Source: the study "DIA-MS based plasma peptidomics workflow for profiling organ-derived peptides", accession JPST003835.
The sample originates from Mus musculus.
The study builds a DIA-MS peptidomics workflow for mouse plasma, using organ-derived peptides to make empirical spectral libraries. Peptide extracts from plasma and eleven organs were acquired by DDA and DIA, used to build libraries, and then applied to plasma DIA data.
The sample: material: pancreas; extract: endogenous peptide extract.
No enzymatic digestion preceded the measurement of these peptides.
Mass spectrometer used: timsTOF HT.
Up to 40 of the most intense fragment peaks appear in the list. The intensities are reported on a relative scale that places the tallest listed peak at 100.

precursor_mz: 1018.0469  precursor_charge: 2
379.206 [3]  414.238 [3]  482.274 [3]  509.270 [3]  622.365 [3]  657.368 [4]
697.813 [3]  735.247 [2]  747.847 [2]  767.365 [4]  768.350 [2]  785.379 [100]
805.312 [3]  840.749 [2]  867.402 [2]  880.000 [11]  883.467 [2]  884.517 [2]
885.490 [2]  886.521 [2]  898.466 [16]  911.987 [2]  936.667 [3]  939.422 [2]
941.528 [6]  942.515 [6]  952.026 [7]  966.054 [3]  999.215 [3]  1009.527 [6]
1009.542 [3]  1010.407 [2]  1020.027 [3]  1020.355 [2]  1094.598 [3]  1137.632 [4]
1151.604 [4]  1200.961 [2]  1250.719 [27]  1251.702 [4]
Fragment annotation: 785.379 y8+ | 898.466 y9+ +L | 1094.598 y11+ +PV | 1151.604 y12+ +G | 911.987 y18++ | 657.368 b6+ | 941.528 b9+ +NLG | 1137.632 b11+ +PV | 1250.719 b12+ +L | 880.000 b17++ | 952.026 b19++ +GS | 767.365 y8-H2O+ | 768.350 y8-NH3+ | 1009.542 p-NH3++ | 509.270 internal PPTNV
Plausible peptides:
* LVRSSNNLGPVLPPTNVGSN (fairly high)
PTMs: none
Formula: C87H147N27O29
Error: -3.2 ppm
Cleavages seen: 8 of 19
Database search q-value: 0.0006
Taxon: Mus musculus
Neutral mass: 2034.079 Da